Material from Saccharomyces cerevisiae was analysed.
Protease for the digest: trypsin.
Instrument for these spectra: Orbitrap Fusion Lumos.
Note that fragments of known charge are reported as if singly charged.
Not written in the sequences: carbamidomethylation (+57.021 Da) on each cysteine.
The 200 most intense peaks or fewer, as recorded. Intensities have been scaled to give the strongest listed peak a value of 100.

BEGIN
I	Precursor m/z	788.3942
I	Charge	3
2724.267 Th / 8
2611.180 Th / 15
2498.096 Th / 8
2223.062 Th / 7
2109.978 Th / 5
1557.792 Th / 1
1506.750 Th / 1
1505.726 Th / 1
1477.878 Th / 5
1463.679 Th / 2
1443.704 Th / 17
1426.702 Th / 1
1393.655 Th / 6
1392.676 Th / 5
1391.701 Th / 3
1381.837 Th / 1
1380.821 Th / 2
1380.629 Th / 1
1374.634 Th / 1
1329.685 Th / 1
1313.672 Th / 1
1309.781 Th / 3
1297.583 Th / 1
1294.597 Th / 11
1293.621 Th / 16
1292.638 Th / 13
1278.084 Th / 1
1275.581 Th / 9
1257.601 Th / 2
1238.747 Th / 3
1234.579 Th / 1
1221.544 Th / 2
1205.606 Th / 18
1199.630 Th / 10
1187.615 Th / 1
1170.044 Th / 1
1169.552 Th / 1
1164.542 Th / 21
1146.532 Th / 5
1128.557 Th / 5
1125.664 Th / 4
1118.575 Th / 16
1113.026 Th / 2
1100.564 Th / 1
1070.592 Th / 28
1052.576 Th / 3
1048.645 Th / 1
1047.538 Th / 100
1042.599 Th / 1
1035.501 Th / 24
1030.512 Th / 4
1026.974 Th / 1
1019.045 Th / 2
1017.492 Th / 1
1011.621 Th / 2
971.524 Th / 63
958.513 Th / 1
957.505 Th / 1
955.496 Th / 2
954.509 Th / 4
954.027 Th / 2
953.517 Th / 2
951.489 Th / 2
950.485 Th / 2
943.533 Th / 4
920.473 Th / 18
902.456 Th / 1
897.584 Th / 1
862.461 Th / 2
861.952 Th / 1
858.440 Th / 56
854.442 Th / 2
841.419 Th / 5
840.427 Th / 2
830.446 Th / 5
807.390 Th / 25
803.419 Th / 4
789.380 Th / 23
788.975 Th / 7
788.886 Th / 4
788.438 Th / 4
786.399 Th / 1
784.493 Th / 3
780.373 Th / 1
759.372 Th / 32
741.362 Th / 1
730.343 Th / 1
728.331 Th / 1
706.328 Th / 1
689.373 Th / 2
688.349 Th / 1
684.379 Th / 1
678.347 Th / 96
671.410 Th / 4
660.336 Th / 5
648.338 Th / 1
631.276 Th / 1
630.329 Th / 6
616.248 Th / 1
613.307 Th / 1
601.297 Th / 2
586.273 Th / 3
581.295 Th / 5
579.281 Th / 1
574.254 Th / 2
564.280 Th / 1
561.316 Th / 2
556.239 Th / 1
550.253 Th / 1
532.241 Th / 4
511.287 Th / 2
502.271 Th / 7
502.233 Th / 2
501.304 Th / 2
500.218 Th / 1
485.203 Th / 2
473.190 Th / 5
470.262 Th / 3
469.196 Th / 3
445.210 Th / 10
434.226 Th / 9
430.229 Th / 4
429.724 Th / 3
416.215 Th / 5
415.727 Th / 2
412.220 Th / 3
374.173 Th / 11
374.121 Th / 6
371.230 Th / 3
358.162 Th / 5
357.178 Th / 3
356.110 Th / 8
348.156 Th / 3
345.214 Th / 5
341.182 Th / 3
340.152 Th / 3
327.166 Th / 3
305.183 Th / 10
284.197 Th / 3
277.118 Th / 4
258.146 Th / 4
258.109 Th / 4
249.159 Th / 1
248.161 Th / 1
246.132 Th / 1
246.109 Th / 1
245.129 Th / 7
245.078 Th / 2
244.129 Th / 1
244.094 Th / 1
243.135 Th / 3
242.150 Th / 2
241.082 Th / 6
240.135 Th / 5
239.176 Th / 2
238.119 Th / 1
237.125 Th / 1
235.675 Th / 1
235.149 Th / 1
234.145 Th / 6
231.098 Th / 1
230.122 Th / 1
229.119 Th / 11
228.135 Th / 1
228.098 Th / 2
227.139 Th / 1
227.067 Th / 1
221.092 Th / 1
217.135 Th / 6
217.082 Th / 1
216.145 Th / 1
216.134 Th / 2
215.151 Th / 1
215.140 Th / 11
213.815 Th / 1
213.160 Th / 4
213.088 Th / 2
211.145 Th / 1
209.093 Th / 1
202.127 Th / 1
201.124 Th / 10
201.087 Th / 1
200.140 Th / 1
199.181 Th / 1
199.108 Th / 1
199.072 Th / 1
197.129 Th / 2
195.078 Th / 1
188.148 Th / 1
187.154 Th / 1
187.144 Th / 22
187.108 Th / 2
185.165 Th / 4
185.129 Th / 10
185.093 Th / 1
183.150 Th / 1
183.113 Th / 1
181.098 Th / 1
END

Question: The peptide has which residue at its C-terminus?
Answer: Lysine, written K.

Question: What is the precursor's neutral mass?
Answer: 2362.161 Da. Working: subtract the proton mass 1.00728 from the m/z, then multiply by 3.

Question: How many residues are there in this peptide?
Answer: 20 residues long.

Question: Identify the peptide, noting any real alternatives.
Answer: KEMIQEVIVEEDLEPFEASK
Chance of being right: 99%

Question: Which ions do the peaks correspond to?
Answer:
- y2, 234.145
- y3, 305.183
- y4, 434.226
- y5, 581.295
- y6, 678.347
- y7, 807.390
- y8, 920.473
- y9, 1035.501
- y10, 1164.542
- b2, 258.146
- b4, 502.271
- b5, 630.329
- b6, 759.372
- b7, 858.440
- b7²⁺, 429.724
- b8, 971.524
- b9, 1070.592
- b10, 1199.630
- b12, 1443.704
- y2-H2O, 216.134
- y4-H2O, 416.215
- y6-H2O, 660.336
- y8-H2O, 902.456
- y9-H2O, 1017.492
- y10-H2O, 1146.532
- y11-H2O, 1275.581
- y12-H2O, 1374.634
- b2-H2O, 240.135
- b5-NH3, 613.307
- b6-H2O, 741.362
- b7-H2O, 840.427
- b7-NH3, 841.419
- b8-H2O, 953.517
- b9-H2O, 1052.576
- a7, 830.446
- a8, 943.533
- a9, 1042.599
- int(VI-CO), 185.165
- int(EA), 201.087
- int(EV-CO), 201.124
- int(VI), 213.160
- int(LE-CO), 215.140
- int(ED-CO), 217.082
- int(PF-CO), 217.135
- int(ED-H2O), 227.067
- int(EV), 229.119
- int(IQ), 242.150
- int(LE), 243.135
- int(ED), 245.078
- int(PF), 245.129
- int(QE), 258.109
- int(FE), 277.118
- int(VEE-H2O), 340.152
- int(FEA), 348.156
- int(EED-H2O), 356.110
- int(QEV), 357.178
- int(VEE), 358.162
- int(EED), 374.121
- int(EMI), 374.173
- int(PFEA), 445.210
- int(IQEV), 470.262
- int(VEED), 473.190
- int(EMIQ), 502.233
- int(PFEAS), 532.241
- int(EV-CO) 13C, 202.127
- int(LE-CO) 13C, 216.145
- int(EV) 13C, 230.122
- y2 13C, 235.149
- int(PF) 13C, 246.132